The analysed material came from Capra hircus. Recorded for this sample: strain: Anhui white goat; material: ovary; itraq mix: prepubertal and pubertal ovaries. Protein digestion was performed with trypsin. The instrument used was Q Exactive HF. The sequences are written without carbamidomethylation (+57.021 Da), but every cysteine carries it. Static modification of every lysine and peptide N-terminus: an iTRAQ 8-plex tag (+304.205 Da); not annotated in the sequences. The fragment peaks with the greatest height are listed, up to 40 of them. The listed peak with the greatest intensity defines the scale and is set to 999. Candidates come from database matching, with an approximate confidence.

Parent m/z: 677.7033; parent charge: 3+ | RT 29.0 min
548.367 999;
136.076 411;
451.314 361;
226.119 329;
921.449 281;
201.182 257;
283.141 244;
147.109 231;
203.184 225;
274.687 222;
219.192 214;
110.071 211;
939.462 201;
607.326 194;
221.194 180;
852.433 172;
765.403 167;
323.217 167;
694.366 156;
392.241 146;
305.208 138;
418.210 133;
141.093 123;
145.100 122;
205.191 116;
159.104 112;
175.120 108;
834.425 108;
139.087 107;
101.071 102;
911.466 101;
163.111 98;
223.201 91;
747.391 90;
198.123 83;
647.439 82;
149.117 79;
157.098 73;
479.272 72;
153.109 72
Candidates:
  SSQSASSPQGYVPK (0.99)
Modified residues: only the fixed ones
Elemental formula: C74[13C]14H143N23[15N]2O29
Calculated monoisotopic mass: 2030.0894 Da
Matched intensity: 63%
Cleavages seen: 10 of 13
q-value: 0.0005
Measured neutral mass: 2030.088 Da
Fragment assignments: 548.367 (y(2)); 136.076 (imm Y); 451.314 (y(1)); 226.119 (internal PQ); 921.449 (b(7)-H2O); 283.141 (internal PQG); 274.687 (y(2)^2+); 939.462 (b(7)); 607.326 (b(3)); 852.433 (b(6)); 765.403 (b(5)); 694.366 (b(4)); 392.241 (b(1)); 305.208 (cleaved tag); 834.425 (b(6)-H2O); 101.071 (imm Q); 911.466 (a(7)); 747.391 (b(5)-H2O); 198.123 (internal PQ-CO); 647.439 (y(3)); 479.272 (b(2))